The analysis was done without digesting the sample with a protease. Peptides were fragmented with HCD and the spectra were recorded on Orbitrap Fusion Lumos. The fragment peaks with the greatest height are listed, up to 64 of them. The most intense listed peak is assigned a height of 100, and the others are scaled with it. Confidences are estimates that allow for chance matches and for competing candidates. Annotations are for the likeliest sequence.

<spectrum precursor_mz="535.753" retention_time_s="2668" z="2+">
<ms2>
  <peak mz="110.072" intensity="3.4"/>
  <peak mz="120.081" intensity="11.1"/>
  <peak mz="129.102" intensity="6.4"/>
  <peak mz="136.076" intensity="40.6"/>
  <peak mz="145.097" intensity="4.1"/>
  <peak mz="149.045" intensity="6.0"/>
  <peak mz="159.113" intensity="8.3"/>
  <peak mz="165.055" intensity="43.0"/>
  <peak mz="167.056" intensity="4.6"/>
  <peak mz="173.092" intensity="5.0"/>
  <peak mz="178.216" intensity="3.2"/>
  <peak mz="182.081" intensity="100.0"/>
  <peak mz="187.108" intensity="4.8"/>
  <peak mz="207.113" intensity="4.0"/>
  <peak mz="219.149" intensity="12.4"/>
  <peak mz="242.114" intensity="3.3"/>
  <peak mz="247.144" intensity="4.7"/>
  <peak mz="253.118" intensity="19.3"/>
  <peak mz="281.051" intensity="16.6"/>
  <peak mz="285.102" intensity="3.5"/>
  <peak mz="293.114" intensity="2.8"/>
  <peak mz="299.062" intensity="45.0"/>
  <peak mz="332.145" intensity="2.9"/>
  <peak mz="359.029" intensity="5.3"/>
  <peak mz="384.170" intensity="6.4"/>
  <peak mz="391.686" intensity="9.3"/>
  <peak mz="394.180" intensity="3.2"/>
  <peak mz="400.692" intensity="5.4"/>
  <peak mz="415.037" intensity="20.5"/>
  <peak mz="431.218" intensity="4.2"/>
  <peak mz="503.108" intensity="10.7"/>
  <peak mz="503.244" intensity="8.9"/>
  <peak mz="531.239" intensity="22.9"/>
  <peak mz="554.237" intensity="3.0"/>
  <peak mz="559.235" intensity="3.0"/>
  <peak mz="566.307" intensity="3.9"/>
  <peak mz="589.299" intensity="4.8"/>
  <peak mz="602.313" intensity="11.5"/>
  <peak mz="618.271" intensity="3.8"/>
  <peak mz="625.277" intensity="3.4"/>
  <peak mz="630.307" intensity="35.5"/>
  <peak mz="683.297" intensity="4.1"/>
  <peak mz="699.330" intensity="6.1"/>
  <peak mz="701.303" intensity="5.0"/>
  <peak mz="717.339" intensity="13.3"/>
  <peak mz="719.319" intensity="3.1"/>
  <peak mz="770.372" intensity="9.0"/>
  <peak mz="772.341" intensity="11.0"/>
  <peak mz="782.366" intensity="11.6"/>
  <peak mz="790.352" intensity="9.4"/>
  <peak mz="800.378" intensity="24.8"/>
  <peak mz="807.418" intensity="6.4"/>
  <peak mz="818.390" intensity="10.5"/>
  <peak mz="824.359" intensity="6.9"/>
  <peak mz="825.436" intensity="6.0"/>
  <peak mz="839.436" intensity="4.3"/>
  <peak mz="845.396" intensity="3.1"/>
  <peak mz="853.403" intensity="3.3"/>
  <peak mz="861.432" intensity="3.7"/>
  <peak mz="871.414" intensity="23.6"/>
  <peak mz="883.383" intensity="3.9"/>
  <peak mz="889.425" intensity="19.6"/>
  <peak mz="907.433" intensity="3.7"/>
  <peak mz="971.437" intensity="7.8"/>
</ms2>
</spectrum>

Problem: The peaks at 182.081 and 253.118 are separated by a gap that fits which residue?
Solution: The distance between the peaks is 71.037, which fits the residue mass of alanine (A), 71.037.

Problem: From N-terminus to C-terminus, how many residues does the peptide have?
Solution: Residues: 9.

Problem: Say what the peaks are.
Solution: 182.08 y1 +Y; 253.12 y2 +A; 824.36 y7; 971.44 y8 +F; 247.14 b2 +VF; 394.18 b3 +M(ox); 531.24 b4 +H; 630.31 b5 +V; 717.34 b6 +S; 818.39 b7 +T; 889.43 b8 +A; 907.43 y8-CH4SO; 566.31 b5-CH4SO; 699.33 b6-H2O; 800.38 b7-H2O; 400.69 b7-H2O++; 871.41 b8-H2O; 219.15 a2; 503.24 a4; 602.31 a5; 861.43 a8; 145.10 int TA-CO; 159.11 int VS-CO; 173.09 int TA; 187.11 int VS; 285.10 int M(ox)H; 384.17 int M(ox)HV; 110.07 immonium H; 120.08 immonium F; 136.08 immonium Y

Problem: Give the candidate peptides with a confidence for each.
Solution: VFM(ox)HVSTAY (99%)

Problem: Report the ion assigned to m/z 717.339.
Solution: m/z 717.339 is due to b6, that is, the first 6 residues (VFMHVS), charge 1+.

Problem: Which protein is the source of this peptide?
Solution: Fatty acyl-CoA reductase 1 (FAR1, Q8WVX9), residues 147 to 155.